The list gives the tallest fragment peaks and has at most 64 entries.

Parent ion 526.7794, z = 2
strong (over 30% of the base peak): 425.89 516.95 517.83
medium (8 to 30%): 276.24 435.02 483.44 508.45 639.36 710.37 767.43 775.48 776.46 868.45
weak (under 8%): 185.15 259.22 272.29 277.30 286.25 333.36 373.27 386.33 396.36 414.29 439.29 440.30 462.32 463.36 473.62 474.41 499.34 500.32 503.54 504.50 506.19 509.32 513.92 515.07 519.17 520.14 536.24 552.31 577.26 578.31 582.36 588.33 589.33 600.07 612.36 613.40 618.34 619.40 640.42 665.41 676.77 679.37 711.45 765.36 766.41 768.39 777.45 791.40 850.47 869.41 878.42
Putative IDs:
1. SPTGAGFFIR [99%]
Mods: none; Molecular formula: C49H73N13O13; Monoisotopic mass: 1051.5451 Da; Precursor error: -0.8 ppm; Share of listed intensity explained: 31%; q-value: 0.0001; Protein match: Uncharacterized protein (CGI_10013932, K1PIF9); Protein positions: 533-542; Species: Magallana gigas
Fragment assignments: 582.36 y4; 639.36 y5; 710.37 y6; 767.43 y7; 868.45 y8; 435.02 y8^2; 483.44 y9^2; 185.15 b2; 286.25 b3; 414.29 b5; 618.34 b7; 765.36 b8; 878.42 b9; 425.89 y8-H2O^2; 640.42 y5 isotope; 711.45 y6 isotope; 768.39 y7 isotope; 869.41 y8 isotope

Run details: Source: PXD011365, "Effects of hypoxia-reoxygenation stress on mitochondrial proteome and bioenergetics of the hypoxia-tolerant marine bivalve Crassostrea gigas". Taxonomy: Magallana gigas. Sample details: material: gill mitochondria; extract: phosphoprotein-enriched mitochondrial proteins. The peptides come from proteins digested with trypsin. Method used for fragmentation: CID. Expect fragment mass errors of up to 0.5 m/z.